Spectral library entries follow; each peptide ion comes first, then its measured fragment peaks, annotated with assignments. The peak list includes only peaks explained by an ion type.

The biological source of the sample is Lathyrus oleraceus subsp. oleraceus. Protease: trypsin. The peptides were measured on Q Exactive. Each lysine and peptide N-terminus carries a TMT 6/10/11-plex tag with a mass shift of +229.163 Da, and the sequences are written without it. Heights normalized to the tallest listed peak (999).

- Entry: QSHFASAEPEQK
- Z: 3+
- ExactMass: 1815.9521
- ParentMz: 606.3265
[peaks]
110.072 = 120 (immonium H)
120.081 = 358 (immonium F)
159.076 = 26 (int. AS)
191.118 = 13 (int. FA-CO)
199.108 = 71 (int. EP-CO)
209.092 = 16 (int. EP-H2O)
219.113 = 18 (int. FA)
225.098 = 14 (int. SH)
227.102 = 75 (int. EP)
230.170 = 208 (cleaved tag)
288.134 = 30 (int. FAS-H2O)
306.146 = 11 (int. FAS)
330.234 = 26 (a1+)
355.160 = 18 (int. PEQ)
358.229 = 120 (b1+)
365.719 = 18 (y4++)
376.276 = 190 (y1+)
417.267 = 36 (a2+)
427.250 = 38 (b2-H2O+)
445.261 = 221 (b2+)
470.746 = 24 (b7-H2O++)
486.323 = 17 (y2-H2O+)
487.308 = 78 (y2-NH3+)
504.334 = 229 (y2+)
554.325 = 774 (a3+)
564.309 = 109 (b3-H2O+)
582.320 = 999 (b3+)
615.365 = 40 (y3-H2O+)
633.377 = 148 (y3+)
701.393 = 183 (a4+)
713.405 = 11 (y4-NH3+)
729.385 = 320 (b4+)
730.431 = 331 (y4+)
772.429 = 19 (a5+)
800.427 = 204 (b5+)
841.463 = 20 (y5-H2O+)
859.466 = 63 (y5+)
869.445 = 376 (b6-H2O+)
887.460 = 99 (b6+)
930.503 = 18 (y6+)
958.502 = 21 (b7+)
END
Conf.: 99%

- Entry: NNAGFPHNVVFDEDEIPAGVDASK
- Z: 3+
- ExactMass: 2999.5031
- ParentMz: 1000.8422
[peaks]
110.072 = 55 (immonium H)
120.081 = 120 (immonium F)
141.102 = 43 (int. PA-CO)
169.097 = 48 (int. PA)
207.124 = 142 (int. PH-CO)
214.118 = 35 (int. NV)
226.119 = 68 (int. PAG)
230.170 = 238 (cleaved tag)
235.118 = 151 (int. PH)
245.076 = 39 (int. DE)
252.109 = 46 (int. HN)
325.187 = 25 (y4++)
344.213 = 39 (b1+)
349.162 = 103 (int. PHN)
376.275 = 160 (y1+)
430.262 = 23 (a2+)
440.214 = 21 (int. PAGVD)
448.231 = 50 (int. PHNV)
458.256 = 82 (b2+)
463.308 = 149 (y2+)
501.299 = 35 (a3+)
507.173 = 25 (int. FDED)
529.293 = 89 (b3+)
534.345 = 303 (y3+)
547.300 = 19 (int. PHNVV)
586.315 = 430 (b4+)
649.372 = 159 (y4+)
705.388 = 317 (a5+)
716.356 = 31 (b5-NH3+)
733.383 = 999 (b5+)
748.438 = 36 (y5+)
805.461 = 133 (y6+)
830.437 = 29 (b6+)
876.498 = 63 (y7+)
939.499 = 216 (a7+)
967.495 = 634 (b7+)
973.552 = 426 (y8+)
1053.542 = 258 (a8+)
1064.513 = 38 (b8-NH3+)
1081.540 = 940 (b8+)
1152.611 = 131 (a9+)
1163.587 = 32 (b9-NH3+)
1180.606 = 425 (b9+)
1251.678 = 34 (a10+)
1262.654 = 31 (b10-NH3+)
1279.671 = 106 (b10+)
1541.769 = 42 (b12+)
1785.835 = 35 (b14+)
END
Conf.: 99%

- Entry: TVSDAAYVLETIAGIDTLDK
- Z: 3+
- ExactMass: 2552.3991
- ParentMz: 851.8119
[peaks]
136.076 = 419 (immonium Y)
143.118 = 22 (int. GI-CO)
171.113 = 16 (int. GI)
185.129 = 15 (int. IA)
185.165 = 29 (int. VL-CO)
187.144 = 33 (int. TI-CO)
197.128 = 16 (int. TI-H2O)
213.160 = 29 (int. VL)
215.139 = 52 (int. TI)
230.170 = 248 (cleaved tag)
243.134 = 56 (int. LE)
326.171 = 127 (int. LET-H2O)
331.218 = 26 (b1+)
344.182 = 19 (int. LET)
359.250 = 16 (y1-NH3+)
376.276 = 377 (y1+)
430.286 = 24 (b2+)
491.303 = 162 (y2+)
604.387 = 98 (y3+)
632.345 = 205 (b4+)
703.383 = 310 (b5+)
705.437 = 144 (y4+)
746.427 = 41 (a6+)
756.410 = 16 (b6-H2O+)
774.420 = 999 (b6+)
820.462 = 119 (y5+)
909.487 = 48 (a7+)
933.541 = 24 (y6+)
937.484 = 994 (b7+)
990.568 = 130 (y7+)
1036.552 = 555 (b8+)
1061.609 = 124 (y8+)
1149.640 = 51 (b9+)
1174.691 = 24 (y9+)
END
Conf.: 99%